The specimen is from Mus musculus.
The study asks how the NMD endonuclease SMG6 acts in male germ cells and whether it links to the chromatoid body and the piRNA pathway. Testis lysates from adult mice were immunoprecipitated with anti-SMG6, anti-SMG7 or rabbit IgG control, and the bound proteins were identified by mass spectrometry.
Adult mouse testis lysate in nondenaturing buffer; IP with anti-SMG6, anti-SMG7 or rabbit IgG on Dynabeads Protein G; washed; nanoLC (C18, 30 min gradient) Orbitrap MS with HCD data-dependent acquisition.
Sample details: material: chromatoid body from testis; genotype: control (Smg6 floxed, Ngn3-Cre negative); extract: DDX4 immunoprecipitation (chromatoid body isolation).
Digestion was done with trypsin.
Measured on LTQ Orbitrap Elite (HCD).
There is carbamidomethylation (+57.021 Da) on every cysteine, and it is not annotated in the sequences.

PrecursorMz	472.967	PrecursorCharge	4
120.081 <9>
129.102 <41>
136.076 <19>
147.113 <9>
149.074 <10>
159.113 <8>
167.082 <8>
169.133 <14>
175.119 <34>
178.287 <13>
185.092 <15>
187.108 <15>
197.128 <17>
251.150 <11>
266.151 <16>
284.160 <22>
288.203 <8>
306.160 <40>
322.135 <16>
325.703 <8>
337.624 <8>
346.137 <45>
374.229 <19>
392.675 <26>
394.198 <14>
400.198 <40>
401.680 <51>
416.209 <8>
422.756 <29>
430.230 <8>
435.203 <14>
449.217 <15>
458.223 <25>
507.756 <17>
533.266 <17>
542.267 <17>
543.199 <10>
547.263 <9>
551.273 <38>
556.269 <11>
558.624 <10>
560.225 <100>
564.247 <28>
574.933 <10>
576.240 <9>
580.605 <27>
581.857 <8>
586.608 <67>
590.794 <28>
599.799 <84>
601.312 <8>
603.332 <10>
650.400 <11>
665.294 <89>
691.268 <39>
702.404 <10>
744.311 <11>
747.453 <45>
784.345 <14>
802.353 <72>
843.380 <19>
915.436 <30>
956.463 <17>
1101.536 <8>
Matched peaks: 175.119 [y1 +R] | 306.160 [y2 +M] | 435.203 [y3 +E] | 564.247 [y4 +E] | 665.294 [y5 +T] | 802.353 [y6 +H] | 401.680 [y6^2+] | 915.436 [y7 +L] | 458.223 [y7^2+] | 507.756 [y8^2+ +V] | 1101.536 [y9 +S] | 551.273 [y9^2+] | 599.799 [y10^2+ +P] | 400.198 [y10^3+] | 533.266 [y13^3+ +RQD] | 586.608 [y14^3+ +C] | 576.240 [b4] | 691.268 [b5 +D] | 346.137 [b5^2+] | 784.345 [y6-H2O] | 392.675 [y6-H2O^2+] | 449.217 [y7-H2O^2+] | 542.267 [y9-H2O^2+] | 590.794 [y10-H2O^2+] | 337.624 [b5-NH3^2+] | 159.113 [SV-CO internal] | 167.082 [PS-H2O internal] | 185.092 [PS internal] | 187.108 [SV internal] | 251.150 [LH internal] | 266.151 [PSV-H2O internal] | 284.160 [PSV internal] | 560.225 [CRQD internal]
Possible sequences:
1) MCRQDPSVLHTEEMR, firm
Modifications: only the fixed ones | Molecular formula: C75H125N25O26S3 | Calculated monoisotopic mass: 1887.8390 Da | Bond coverage: 13 of 14 | Protein: Hsc70-interacting protein (St13, Q99L47) | Position in protein: 15-29 | Measured neutral mass: 1887.839 Da